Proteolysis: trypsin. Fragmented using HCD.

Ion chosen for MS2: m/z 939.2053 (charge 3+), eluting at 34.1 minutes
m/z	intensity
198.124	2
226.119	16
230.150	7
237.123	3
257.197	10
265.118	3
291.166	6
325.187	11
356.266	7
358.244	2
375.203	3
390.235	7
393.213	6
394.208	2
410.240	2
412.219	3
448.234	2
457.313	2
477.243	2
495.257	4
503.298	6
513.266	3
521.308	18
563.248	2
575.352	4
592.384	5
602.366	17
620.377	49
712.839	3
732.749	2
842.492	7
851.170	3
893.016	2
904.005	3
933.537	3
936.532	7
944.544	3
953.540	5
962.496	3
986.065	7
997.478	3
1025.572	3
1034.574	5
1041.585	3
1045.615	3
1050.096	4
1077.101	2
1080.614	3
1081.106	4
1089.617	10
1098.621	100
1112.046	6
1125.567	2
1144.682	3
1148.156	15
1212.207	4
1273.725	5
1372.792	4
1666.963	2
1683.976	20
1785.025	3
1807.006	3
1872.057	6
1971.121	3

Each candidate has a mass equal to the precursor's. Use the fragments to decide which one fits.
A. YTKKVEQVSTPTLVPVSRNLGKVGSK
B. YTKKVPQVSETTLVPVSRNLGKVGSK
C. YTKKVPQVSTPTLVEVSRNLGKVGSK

Option: C; peptide: YTKKVPQVSTPTLVEVSRNLGKVGSK.

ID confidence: 0.99
Labelled peaks:
  1098.621 y21++
  620.377 b5+
  1683.976 y16+
  521.308 b4+
  602.366 b5-H2O+
  226.119 int. PQ
  1148.156 y22++
  325.187 int. VPQ
  1089.617 y21-H2O++
  257.197 int. KK
  936.532 y18++
  356.266 int. KKV
  230.150 int. TK
  986.065 y19++
  390.235 y4+
  842.492 y16++
  1872.057 y18+
  393.213 b3+
  291.166 y3+
  503.298 b4-H2O+
  1273.725 y12+
  592.384 a5+
  1372.792 y13+
  1212.207 y23++
  1050.096 y20++
  575.352 y6+
  1144.682 y11+
  265.118 b2+
  513.266 int. PQVST
  933.537 prec-NH3+++
  851.170 y24+++
  1785.025 y17+
  1045.615 y10+
  412.219 int. PQVS
  1041.585 y20-NH3++
  237.123 a2+
  1971.121 y19+
  375.203 b3-H2O+
  893.016 y17++
  198.124 int. PQ-CO
  1666.963 y16-NH3+
  358.244 int. TKK
  457.313 int. TKKV